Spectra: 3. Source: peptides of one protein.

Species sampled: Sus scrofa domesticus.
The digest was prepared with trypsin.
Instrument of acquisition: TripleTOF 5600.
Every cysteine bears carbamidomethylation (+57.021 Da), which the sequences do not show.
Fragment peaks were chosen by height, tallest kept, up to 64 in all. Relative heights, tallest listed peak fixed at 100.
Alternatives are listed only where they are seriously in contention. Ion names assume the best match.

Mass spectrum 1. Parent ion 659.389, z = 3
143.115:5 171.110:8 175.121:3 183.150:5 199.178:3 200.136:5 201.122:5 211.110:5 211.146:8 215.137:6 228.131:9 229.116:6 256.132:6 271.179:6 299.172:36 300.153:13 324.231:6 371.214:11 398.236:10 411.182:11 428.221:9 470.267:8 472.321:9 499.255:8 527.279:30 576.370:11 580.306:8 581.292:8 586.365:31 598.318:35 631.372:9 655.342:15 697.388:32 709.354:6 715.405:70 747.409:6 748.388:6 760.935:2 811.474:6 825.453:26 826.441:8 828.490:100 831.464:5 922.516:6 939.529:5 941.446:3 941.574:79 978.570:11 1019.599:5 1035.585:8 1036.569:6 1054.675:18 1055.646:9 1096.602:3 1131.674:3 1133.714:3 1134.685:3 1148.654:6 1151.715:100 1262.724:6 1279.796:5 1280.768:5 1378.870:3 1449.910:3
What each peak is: 171.110 -> b2, 175.121 -> y1, 183.150 -> int. PL-CO, 201.122 -> int. VE-CO, 211.110 -> int. VE-H2O, 211.146 -> int. PL, 229.116 -> int. VE, 271.179 -> a3, 299.172 -> b3, 300.153 -> int. VEA, 398.236 -> b4, 472.321 -> y4, 527.279 -> b5, 576.370 -> y10++, 580.306 -> b6-H2O, 581.292 -> b6-NH3, 586.365 -> y5, 598.318 -> b6, 697.388 -> b7, 715.405 -> y6, 811.474 -> y7-NH3, 825.453 -> b8, 828.490 -> y7, 922.516 -> b9, 941.574 -> y8, 1035.585 -> b10, 1054.675 -> y9, 1133.714 -> y10-H2O, 1134.685 -> y10-NH3, 1148.654 -> b11, 1151.715 -> y10, 1262.724 -> y11-NH3, 1279.796 -> y11
Peptide matches:
1. AVQVEAVQPLLLENLALR [99%]

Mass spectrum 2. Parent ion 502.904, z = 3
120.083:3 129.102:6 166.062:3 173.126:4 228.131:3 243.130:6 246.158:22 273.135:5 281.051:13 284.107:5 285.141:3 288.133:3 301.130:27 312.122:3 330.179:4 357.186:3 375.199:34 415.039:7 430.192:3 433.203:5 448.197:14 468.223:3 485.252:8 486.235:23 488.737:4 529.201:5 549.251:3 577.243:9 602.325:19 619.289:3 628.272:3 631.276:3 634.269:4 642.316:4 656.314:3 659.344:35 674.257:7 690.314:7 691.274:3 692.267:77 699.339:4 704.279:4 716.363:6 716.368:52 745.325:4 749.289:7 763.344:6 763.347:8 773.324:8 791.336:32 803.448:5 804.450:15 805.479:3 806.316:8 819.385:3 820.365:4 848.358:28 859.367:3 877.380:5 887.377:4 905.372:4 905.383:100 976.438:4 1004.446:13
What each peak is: 120.083 -> imm. F, 243.130 -> y4-H2O++, 246.158 -> y2, 273.135 -> a2, 301.130 -> b2, 330.179 -> y6++, 357.186 -> y3-H2O, 375.199 -> y3, 430.192 -> b3-H2O, 448.197 -> b3, 485.252 -> y4-H2O, 486.235 -> y4-NH3, 529.201 -> int. HFED, 577.243 -> b4, 602.325 -> y5, 631.276 -> b11++, 642.316 -> y6-NH3, 659.344 -> y6, 674.257 -> b5-H2O, 692.267 -> b5, 699.339 -> y7-NH3, 716.368 -> y7, 763.344 -> a6, 773.324 -> b6-H2O, 791.336 -> b6, 820.365 -> a7, 848.358 -> b7, 877.380 -> a8, 887.377 -> b8-H2O, 905.383 -> b8, 1004.446 -> b9
Peptide matches:
1. YHFEDVGGVQEAR [98%]

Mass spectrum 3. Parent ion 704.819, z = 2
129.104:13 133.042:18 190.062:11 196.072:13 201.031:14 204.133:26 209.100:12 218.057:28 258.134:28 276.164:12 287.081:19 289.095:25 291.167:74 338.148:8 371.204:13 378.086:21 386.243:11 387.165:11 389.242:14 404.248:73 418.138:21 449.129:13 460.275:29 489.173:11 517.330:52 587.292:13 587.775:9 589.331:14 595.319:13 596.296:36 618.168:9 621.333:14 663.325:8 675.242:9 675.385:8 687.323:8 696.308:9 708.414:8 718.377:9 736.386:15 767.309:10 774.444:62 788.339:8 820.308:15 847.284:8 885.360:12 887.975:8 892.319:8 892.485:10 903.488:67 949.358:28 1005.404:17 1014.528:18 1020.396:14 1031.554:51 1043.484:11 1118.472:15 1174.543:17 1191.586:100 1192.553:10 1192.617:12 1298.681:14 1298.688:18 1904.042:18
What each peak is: 133.042 -> imm. C(cam), 190.062 -> a2, 204.133 -> y2, 218.057 -> b2, 289.095 -> int. CQ, 291.167 -> y3, 371.204 -> int. AWI, 378.086 -> b3, 386.243 -> y4-H2O, 387.165 -> int. EAW, 404.248 -> y4, 418.138 -> int. CQE, 449.129 -> int. CCQ, 489.173 -> int. CQEA, 517.330 -> y5, 587.292 -> y10-H2O++, 587.775 -> y10-NH3++, 596.296 -> y10++, 618.168 -> b5-NH3, 696.308 -> prec-NH3++, 774.444 -> y7, 892.319 -> b7, 903.488 -> y8, 1005.404 -> b8, 1014.528 -> y9-NH3, 1031.554 -> y9, 1118.472 -> b9, 1174.543 -> y10-NH3, 1191.586 -> y10
Peptide matches:
1. GCCQEAWILSGK [99%]

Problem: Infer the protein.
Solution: Ran guanine nucleotide release factor (RANGRF, A0A287AY47).

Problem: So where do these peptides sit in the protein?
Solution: YHFEDVGGVQEAR (66-78), AVQVEAVQPLLLENLALR (79-96), GCCQEAWILSGK (97-108).

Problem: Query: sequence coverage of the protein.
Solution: 24% coverage, from 43 of 182 residues.